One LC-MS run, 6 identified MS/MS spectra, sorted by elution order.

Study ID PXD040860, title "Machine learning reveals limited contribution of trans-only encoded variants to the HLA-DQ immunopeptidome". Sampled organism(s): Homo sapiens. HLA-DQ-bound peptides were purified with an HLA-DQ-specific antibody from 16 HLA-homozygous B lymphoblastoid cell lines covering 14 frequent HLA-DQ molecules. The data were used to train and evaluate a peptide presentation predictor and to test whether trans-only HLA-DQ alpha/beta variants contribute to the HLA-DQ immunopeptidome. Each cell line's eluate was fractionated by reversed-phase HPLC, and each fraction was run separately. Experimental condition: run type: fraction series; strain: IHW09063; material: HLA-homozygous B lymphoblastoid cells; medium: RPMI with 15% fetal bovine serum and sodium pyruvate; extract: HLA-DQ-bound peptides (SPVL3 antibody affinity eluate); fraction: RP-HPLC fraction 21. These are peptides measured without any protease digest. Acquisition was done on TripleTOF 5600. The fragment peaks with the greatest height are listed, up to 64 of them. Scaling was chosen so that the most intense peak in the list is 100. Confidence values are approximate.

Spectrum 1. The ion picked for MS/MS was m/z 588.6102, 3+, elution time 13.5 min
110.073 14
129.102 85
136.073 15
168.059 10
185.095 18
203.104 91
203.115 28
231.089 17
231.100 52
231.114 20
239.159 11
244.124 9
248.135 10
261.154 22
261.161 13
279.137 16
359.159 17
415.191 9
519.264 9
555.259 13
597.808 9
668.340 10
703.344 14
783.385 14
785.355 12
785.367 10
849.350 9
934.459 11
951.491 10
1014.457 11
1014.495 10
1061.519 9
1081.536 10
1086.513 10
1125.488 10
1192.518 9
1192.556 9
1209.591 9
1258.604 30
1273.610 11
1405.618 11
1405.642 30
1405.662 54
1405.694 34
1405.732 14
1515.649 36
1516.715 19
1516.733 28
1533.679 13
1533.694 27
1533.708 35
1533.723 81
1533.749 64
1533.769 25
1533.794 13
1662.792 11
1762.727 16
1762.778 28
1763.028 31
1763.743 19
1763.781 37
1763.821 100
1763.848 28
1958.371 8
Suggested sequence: TEQFTAM(ox)RDLYMKN (98%)
Fragment ions:
110.073 14 n/a
129.102 85 n/a
136.073 15 Y immonium
168.059 10 n/a
185.095 18 n/a
203.104 91 a(2)
203.115 28 n/a
231.089 17 n/a
231.100 52 b(2)
231.114 20 n/a
239.159 11 n/a
244.124 9 y(2)-NH3
248.135 10 n/a
261.154 22 y(2)
261.161 13 n/a
279.137 16 n/a
359.159 17 b(3)
415.191 9 n/a
519.264 9 n/a
555.259 13 y(4)
597.808 9 n/a
668.340 10 y(5)
703.344 14 y(11)(2+)
783.385 14 y(6)
785.355 12 n/a
785.367 10 n/a
849.350 9 n/a
934.459 11 n/a
951.491 10 n/a
1014.457 11 n/a
1014.495 10 n/a
1061.519 9 n/a
1081.536 10 n/a
1086.513 10 y(8)
1125.488 10 n/a
1192.518 9 b(10)-NH3
1192.556 9 n/a
1209.591 9 b(10)
1258.604 30 y(10)
1273.610 11 n/a
1405.618 11 n/a
1405.642 30 n/a
1405.662 54 y(11)
1405.694 34 n/a
1405.732 14 n/a
1515.649 36 n/a
1516.715 19 y(12)-NH3
1516.733 28 n/a
1533.679 13 n/a
1533.694 27 n/a
1533.708 35 n/a
1533.723 81 y(12)
1533.749 64 n/a
1533.769 25 n/a
1533.794 13 n/a
1662.792 11 y(13)
1762.727 16 n/a
1762.778 28 n/a
1763.028 31 n/a
1763.743 19 n/a
1763.781 37 n/a
1763.821 100 precursor
1763.848 28 n/a
1958.371 8 n/a

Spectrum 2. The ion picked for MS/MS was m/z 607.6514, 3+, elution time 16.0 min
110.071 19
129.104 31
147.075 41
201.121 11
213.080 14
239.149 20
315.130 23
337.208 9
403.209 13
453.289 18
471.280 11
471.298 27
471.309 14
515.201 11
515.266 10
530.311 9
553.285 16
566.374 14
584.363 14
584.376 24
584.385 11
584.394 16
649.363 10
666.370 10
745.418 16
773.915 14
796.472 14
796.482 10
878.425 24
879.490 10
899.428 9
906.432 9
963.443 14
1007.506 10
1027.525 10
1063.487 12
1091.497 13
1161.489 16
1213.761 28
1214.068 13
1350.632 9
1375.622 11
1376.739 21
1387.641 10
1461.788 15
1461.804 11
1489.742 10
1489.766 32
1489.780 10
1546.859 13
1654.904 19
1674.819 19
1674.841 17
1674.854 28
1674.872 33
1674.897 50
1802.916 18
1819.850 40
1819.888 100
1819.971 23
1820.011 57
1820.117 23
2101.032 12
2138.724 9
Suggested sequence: KQTIIPDYRNM(ox)IGQGA (90%)
Fragment ions:
110.071 19 n/a
129.104 31 n/a
147.075 41 y(2)
201.121 11 n/a
213.080 14 n/a
239.149 20 b(2)-H2O
315.130 23 y(4)-NH3
337.208 9 n/a
403.209 13 n/a
453.289 18 b(4)-H2O
471.280 11 b(8)-H2O(2+)
471.298 27 b(4)
471.309 14 n/a
515.201 11 n/a
515.266 10 n/a
530.311 9 n/a
553.285 16 n/a
566.374 14 b(5)-H2O
584.363 14 n/a
584.376 24 b(5)
584.385 11 n/a
584.394 16 n/a
649.363 10 n/a
666.370 10 n/a
745.418 16 b(12)(2+)
773.915 14 b(13)(2+)
796.472 14 b(7)
796.482 10 n/a
878.425 24 n/a
879.490 10 n/a
899.428 9 n/a
906.432 9 n/a
963.443 14 n/a
1007.506 10 n/a
1027.525 10 n/a
1063.487 12 n/a
1091.497 13 n/a
1161.489 16 n/a
1213.761 28 n/a
1214.068 13 n/a
1350.632 9 y(12)
1375.622 11 n/a
1376.739 21 b(11)
1387.641 10 n/a
1461.788 15 n/a
1461.804 11 a(12)
1489.742 10 n/a
1489.766 32 n/a
1489.780 10 b(12)
1546.859 13 b(13)
1654.904 19 n/a
1674.819 19 y(15)-H2O
1674.841 17 n/a
1674.854 28 n/a
1674.872 33 b(14)
1674.897 50 n/a
1802.916 18 n/a
1819.850 40 n/a
1819.888 100 n/a
1819.971 23 n/a
1820.011 57 n/a
1820.117 23 n/a
2101.032 12 n/a
2138.724 9 n/a

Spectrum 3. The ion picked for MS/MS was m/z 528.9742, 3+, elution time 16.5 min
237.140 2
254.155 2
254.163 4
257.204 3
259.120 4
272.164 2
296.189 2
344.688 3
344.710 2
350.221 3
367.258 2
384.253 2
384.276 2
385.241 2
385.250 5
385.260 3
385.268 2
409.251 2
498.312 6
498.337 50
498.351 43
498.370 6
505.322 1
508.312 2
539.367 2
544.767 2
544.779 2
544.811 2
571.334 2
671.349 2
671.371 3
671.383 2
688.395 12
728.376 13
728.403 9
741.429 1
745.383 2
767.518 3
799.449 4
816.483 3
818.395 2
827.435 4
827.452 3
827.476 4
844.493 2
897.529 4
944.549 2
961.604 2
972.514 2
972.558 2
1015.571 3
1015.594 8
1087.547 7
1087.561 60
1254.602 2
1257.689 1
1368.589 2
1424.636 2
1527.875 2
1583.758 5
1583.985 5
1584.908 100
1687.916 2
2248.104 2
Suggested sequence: LRRFDGVQDPRIL (90%)
Fragment ions:
237.140 2 n/a
254.155 2 n/a
254.163 4 n/a
257.204 3 n/a
259.120 4 n/a
272.164 2 n/a
296.189 2 n/a
344.688 3 b(5)(2+)
344.710 2 n/a
350.221 3 n/a
367.258 2 n/a
384.253 2 y(3)-NH3
384.276 2 n/a
385.241 2 n/a
385.250 5 n/a
385.260 3 n/a
385.268 2 n/a
409.251 2 b(3)-NH3
498.312 6 n/a
498.337 50 y(4)
498.351 43 n/a
498.370 6 n/a
505.322 1 n/a
508.312 2 n/a
539.367 2 n/a
544.767 2 n/a
544.779 2 n/a
544.811 2 n/a
571.334 2 n/a
671.349 2 n/a
671.371 3 b(5)-NH3
671.383 2 n/a
688.395 12 b(5)
728.376 13 b(6)-NH3
728.403 9 n/a
741.429 1 y(6)
745.383 2 b(6)
767.518 3 n/a
799.449 4 n/a
816.483 3 a(7)
818.395 2 n/a
827.435 4 n/a
827.452 3 b(7)-NH3
827.476 4 n/a
844.493 2 b(7)
897.529 4 y(8)
944.549 2 a(8)
961.604 2 n/a
972.514 2 n/a
972.558 2 b(8)
1015.571 3 n/a
1015.594 8 n/a
1087.547 7 n/a
1087.561 60 b(9)
1254.602 2 n/a
1257.689 1 n/a
1368.589 2 n/a
1424.636 2 n/a
1527.875 2 n/a
1583.758 5 n/a
1583.985 5 n/a
1584.908 100 precursor
1687.916 2 n/a
2248.104 2 n/a

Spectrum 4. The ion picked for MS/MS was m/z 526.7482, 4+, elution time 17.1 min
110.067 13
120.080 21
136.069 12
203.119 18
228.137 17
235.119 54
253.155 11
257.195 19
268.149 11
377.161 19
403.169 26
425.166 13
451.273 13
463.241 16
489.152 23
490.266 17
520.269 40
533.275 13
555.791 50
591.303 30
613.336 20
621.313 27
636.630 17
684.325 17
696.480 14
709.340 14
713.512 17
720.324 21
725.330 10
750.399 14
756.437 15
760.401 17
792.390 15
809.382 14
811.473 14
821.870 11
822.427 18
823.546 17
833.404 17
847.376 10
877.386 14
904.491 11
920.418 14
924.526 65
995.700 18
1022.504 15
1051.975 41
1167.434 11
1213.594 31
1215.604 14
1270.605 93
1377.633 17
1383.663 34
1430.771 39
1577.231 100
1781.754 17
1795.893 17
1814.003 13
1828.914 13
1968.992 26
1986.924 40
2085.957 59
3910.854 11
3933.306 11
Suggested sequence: VPHQEENGCADFFIRGER (99%)
Fragment ions:
110.067 13 n/a
120.080 21 F immonium
136.069 12 n/a
203.119 18 n/a
228.137 17 n/a
235.119 54 n/a
253.155 11 n/a
257.195 19 n/a
268.149 11 n/a
377.161 19 n/a
403.169 26 n/a
425.166 13 n/a
451.273 13 n/a
463.241 16 n/a
489.152 23 n/a
490.266 17 n/a
520.269 40 y(8)(2+)
533.275 13 n/a
555.791 50 y(9)(2+)
591.303 30 b(5)
613.336 20 y(5)-NH3
621.313 27 n/a
636.630 17 y(16)(3+)
684.325 17 y(12)-NH3(2+)
696.480 14 n/a
709.340 14 n/a
713.512 17 n/a
720.324 21 b(6)
725.330 10 n/a
750.399 14 n/a
756.437 15 n/a
760.401 17 y(6)-NH3
792.390 15 n/a
809.382 14 n/a
811.473 14 n/a
821.870 11 y(14)(2+)
822.427 18 n/a
823.546 17 n/a
833.404 17 n/a
847.376 10 n/a
877.386 14 y(15)-NH3(2+)
904.491 11 n/a
920.418 14 n/a
924.526 65 y(7)
995.700 18 n/a
1022.504 15 y(8)-NH3
1051.975 41 n/a
1167.434 11 n/a
1213.594 31 y(10)
1215.604 14 n/a
1270.605 93 y(11)
1377.633 17 n/a
1383.663 34 n/a
1430.771 39 n/a
1577.231 100 n/a
1781.754 17 n/a
1795.893 17 n/a
1814.003 13 n/a
1828.914 13 n/a
1968.992 26 n/a
1986.924 40 y(17)-H2O
2085.957 59 n/a
3910.854 11 n/a
3933.306 11 n/a

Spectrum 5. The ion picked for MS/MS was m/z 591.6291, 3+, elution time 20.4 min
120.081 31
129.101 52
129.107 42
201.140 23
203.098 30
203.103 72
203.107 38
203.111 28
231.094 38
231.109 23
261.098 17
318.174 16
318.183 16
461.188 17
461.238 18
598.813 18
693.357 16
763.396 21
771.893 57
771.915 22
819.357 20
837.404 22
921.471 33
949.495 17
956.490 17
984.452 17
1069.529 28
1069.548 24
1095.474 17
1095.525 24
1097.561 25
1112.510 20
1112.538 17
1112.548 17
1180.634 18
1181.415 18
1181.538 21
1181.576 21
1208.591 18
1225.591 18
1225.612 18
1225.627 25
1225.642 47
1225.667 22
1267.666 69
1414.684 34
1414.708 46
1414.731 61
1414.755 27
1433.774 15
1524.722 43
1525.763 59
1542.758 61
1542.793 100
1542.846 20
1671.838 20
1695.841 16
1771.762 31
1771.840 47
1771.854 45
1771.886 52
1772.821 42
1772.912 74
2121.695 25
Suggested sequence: TEQFASMRDLYIKNG (90%)
Fragment ions:
120.081 31 F immonium
129.101 52 n/a
129.107 42 n/a
201.140 23 n/a
203.098 30 n/a
203.103 72 a(2)
203.107 38 n/a
203.111 28 n/a
231.094 38 b(2)
231.109 23 n/a
261.098 17 n/a
318.174 16 y(3)
318.183 16 n/a
461.188 17 n/a
461.238 18 n/a
598.813 18 y(10)(2+)
693.357 16 n/a
763.396 21 y(13)-NH3(2+)
771.893 57 y(13)(2+)
771.915 22 n/a
819.357 20 n/a
837.404 22 n/a
921.471 33 n/a
949.495 17 n/a
956.490 17 n/a
984.452 17 n/a
1069.529 28 n/a
1069.548 24 n/a
1095.474 17 n/a
1095.525 24 n/a
1097.561 25 n/a
1112.510 20 n/a
1112.538 17 n/a
1112.548 17 n/a
1180.634 18 n/a
1181.415 18 n/a
1181.538 21 n/a
1181.576 21 n/a
1208.591 18 n/a
1225.591 18 n/a
1225.612 18 n/a
1225.627 25 n/a
1225.642 47 n/a
1225.667 22 n/a
1267.666 69 y(11)
1414.684 34 n/a
1414.708 46 y(12)
1414.731 61 n/a
1414.755 27 n/a
1433.774 15 n/a
1524.722 43 y(13)-H2O
1525.763 59 y(13)-NH3
1542.758 61 y(13)
1542.793 100 n/a
1542.846 20 n/a
1671.838 20 y(14)
1695.841 16 n/a
1771.762 31 n/a
1771.840 47 n/a
1771.854 45 n/a
1771.886 52 n/a
1772.821 42 n/a
1772.912 74 n/a
2121.695 25 n/a

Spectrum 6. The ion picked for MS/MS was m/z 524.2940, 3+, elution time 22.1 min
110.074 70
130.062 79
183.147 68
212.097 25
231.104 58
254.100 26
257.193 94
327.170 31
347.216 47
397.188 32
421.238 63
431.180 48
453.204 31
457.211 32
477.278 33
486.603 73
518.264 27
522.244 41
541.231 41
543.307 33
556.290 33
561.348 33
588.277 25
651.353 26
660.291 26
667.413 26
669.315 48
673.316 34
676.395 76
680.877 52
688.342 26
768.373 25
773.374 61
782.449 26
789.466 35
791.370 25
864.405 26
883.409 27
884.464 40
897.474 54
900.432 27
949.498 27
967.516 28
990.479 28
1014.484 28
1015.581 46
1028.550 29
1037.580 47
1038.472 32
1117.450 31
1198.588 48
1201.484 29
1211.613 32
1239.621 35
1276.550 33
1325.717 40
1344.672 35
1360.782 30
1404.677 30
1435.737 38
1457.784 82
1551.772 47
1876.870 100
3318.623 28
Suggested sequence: LPIQKSIDDVDSKL (90%)
Fragment ions:
110.074 70 n/a
130.062 79 n/a
183.147 68 a(2)
212.097 25 n/a
231.104 58 n/a
254.100 26 n/a
257.193 94 n/a
327.170 31 n/a
347.216 47 y(3)
397.188 32 n/a
421.238 63 n/a
431.180 48 n/a
453.204 31 n/a
457.211 32 n/a
477.278 33 n/a
486.603 73 y(13)(3+)
518.264 27 n/a
522.244 41 n/a
541.231 41 n/a
543.307 33 y(5)-H2O
556.290 33 n/a
561.348 33 n/a
588.277 25 n/a
651.353 26 n/a
660.291 26 n/a
667.413 26 b(6)
669.315 48 n/a
673.316 34 n/a
676.395 76 n/a
680.877 52 y(12)(2+)
688.342 26 n/a
768.373 25 n/a
773.374 61 y(7)-H2O
782.449 26 n/a
789.466 35 n/a
791.370 25 y(7)
864.405 26 n/a
883.409 27 n/a
884.464 40 n/a
897.474 54 n/a
900.432 27 n/a
949.498 27 n/a
967.516 28 n/a
990.479 28 n/a
1014.484 28 n/a
1015.581 46 n/a
1028.550 29 n/a
1037.580 47 n/a
1038.472 32 n/a
1117.450 31 n/a
1198.588 48 n/a
1201.484 29 n/a
1211.613 32 n/a
1239.621 35 n/a
1276.550 33 n/a
1325.717 40 n/a
1344.672 35 n/a
1360.782 30 y(12)
1404.677 30 n/a
1435.737 38 n/a
1457.784 82 y(13)
1551.772 47 n/a
1876.870 100 n/a
3318.623 28 n/a